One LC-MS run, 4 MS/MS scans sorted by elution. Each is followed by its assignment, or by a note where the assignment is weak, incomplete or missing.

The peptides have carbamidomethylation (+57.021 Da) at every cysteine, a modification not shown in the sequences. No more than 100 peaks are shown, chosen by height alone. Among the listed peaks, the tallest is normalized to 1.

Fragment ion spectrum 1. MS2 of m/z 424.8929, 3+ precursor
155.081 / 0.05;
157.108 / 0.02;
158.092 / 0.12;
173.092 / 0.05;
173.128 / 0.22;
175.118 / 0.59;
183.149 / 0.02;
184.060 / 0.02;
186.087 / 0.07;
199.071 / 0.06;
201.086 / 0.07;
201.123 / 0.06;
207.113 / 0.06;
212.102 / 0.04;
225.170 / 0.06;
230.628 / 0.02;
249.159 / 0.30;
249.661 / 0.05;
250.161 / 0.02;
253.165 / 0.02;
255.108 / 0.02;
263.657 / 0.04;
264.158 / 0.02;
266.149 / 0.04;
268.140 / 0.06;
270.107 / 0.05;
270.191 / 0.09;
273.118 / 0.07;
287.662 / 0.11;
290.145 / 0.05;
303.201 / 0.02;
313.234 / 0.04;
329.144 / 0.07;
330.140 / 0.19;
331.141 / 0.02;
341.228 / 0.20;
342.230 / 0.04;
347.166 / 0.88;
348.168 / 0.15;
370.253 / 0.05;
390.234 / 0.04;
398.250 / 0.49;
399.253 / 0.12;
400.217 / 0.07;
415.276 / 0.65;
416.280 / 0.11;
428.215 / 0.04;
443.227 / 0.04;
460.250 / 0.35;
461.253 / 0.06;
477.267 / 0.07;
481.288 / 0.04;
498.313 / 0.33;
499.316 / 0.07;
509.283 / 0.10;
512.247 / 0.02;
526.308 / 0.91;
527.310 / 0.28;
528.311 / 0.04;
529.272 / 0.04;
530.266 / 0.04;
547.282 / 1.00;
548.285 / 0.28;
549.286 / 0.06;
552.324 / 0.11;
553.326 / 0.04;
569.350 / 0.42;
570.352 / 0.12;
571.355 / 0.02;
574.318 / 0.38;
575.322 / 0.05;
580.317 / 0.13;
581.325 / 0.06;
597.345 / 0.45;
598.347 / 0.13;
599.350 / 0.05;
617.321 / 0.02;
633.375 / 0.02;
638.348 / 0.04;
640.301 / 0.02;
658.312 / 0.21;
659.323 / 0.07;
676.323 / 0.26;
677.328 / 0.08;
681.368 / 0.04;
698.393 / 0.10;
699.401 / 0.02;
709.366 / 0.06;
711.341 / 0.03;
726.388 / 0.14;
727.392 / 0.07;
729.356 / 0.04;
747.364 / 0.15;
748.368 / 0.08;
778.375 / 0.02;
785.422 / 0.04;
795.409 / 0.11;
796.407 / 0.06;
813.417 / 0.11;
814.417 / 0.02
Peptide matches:
  RLAGQAESLGDR (confident)
Modifications: none; Formula: C51H89N19O19; Matched intensity: 78%; Order taken from the database: R1-L2
Assignments: y5 547.282, b5 526.308, y3 347.166, y1 175.118, b4 398.250, b6 597.345, a6 569.350, y4 460.250, a5 498.313, b5 isotope 527.310, y5 isotope 548.285, y6 676.323, int SL-CO 173.128, y6-H2O 658.312, b3 341.228, y3-NH3 330.140, y7 747.364, y3 isotope 348.168, b7 726.388, b6 isotope 598.347, b6-NH3 580.317, y1-NH3 158.092, a6 isotope 570.352, b4 isotope 399.253, b8-H2O 795.409, b8 813.417, a7 698.393, b5-NH3 509.283, b2 270.191, y6 isotope 677.328, y7 isotope 748.368, int AE 201.086, a5 isotope 499.316, y2-NH3 273.118, int GQ 186.087, int QAE 329.144, b7 isotope 727.392, b7-NH3 709.366, y4 isotope 461.253, int SL 201.123, y5 2nd isotope 549.286, b8-H2O isotope 796.407, b6-NH3 isotope 581.325, y2 290.145, a4 370.253, int AE-CO 173.092, b6 2nd isotope 599.350, a3 313.234, y4-NH3 443.227, b5 2nd isotope 528.311, y7-H2O 729.356, a8 785.422, b5^2+ 263.657, y5-H2O 529.272, b3 isotope 342.230, y1-H2O 157.108, b8 isotope 814.417, b2-NH3 253.165, y4^2+ 230.628, a7 isotope 699.401, b5^2+ isotope 264.158, y3-NH3 isotope 331.141, a6 2nd isotope 571.355

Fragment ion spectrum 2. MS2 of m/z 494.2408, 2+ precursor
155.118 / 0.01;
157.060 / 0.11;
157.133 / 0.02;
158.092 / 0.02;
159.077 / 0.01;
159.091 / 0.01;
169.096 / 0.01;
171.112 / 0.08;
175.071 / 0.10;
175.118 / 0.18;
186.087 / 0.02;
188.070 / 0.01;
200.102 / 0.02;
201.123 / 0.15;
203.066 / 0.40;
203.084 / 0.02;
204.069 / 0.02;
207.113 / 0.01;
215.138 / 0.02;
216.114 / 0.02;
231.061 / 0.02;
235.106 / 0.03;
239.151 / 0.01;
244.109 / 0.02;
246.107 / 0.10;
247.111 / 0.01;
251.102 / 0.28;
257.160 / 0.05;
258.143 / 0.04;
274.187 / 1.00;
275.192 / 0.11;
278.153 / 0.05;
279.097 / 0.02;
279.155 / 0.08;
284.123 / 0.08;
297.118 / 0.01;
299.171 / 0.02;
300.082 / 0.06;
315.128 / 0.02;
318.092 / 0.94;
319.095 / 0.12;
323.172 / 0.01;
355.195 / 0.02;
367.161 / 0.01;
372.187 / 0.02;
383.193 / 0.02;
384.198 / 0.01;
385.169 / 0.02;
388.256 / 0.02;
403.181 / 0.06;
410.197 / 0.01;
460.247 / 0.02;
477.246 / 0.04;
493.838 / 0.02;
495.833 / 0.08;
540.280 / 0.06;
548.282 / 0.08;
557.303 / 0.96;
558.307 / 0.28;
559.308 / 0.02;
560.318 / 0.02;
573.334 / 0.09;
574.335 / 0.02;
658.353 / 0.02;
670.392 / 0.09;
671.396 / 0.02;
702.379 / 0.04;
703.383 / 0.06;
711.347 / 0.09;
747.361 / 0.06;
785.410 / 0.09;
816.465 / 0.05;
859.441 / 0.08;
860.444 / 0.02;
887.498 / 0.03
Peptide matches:
  SDDIPADVR (confident)
Modifications: none; Formula: C40H66N12O17; Matched intensity: 69%; Order taken from the database: S1-D2, A6-D7
Assignments: y2 274.187, y5 557.303, b3 318.092, b2 203.066, y5 isotope 558.307, y1 175.118, b3 isotope 319.095, y2 isotope 275.192, a2 175.071, y6 670.392, y7 785.410, y5^2+ 279.155, int PAD 284.123, b3-H2O 300.082, y5-NH3 540.280, y2-NH3 257.160, y4 460.247, y1-NH3 158.092, y5 2nd isotope 559.308, int PADV 383.193, y6 isotope 671.396, b2 isotope 204.069, y3-NH3 372.187, int DD 231.061, int PA 169.096

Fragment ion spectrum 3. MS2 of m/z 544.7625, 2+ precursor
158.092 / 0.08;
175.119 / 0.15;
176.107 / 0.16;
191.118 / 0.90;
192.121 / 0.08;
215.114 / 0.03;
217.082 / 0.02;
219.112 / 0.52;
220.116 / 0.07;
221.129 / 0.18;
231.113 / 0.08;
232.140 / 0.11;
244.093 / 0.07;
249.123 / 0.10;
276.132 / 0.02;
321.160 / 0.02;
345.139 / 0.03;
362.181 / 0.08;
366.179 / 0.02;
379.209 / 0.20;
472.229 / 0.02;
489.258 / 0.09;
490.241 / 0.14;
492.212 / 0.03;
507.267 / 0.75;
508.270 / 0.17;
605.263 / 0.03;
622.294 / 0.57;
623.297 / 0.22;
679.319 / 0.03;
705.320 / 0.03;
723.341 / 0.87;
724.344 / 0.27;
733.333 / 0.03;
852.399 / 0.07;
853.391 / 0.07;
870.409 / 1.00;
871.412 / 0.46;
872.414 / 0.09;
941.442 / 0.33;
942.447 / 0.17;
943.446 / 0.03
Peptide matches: no reliable match

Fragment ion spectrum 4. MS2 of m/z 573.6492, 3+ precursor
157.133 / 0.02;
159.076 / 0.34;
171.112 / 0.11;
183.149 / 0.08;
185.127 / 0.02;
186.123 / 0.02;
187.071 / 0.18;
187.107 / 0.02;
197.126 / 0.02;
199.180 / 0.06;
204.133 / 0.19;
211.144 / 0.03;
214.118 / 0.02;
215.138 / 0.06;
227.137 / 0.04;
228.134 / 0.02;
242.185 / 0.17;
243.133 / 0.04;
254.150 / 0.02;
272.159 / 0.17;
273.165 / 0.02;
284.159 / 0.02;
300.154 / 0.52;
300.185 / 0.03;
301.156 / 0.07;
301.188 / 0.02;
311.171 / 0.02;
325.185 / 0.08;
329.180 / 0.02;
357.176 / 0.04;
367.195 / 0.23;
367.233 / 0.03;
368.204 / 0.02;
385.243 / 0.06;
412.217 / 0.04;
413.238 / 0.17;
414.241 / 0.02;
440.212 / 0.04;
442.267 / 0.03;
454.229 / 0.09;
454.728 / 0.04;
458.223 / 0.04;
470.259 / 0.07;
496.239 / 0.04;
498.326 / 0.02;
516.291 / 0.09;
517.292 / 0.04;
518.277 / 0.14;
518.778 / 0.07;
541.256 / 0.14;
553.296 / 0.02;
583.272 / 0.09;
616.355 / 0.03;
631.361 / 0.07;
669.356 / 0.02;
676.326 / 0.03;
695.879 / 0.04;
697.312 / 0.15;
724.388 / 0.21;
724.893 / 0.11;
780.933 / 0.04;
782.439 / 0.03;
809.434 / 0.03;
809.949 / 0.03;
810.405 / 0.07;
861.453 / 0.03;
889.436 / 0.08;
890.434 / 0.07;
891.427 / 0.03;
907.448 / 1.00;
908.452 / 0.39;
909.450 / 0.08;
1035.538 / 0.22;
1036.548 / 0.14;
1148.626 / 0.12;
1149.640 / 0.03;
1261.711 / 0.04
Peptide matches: unknown

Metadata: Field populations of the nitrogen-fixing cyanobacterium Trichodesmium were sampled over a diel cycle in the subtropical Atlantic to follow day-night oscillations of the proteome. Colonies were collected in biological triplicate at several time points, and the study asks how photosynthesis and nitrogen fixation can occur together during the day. Enzymatic digestion was performed using trypsin. Analysis was carried out on Q Exactive HF.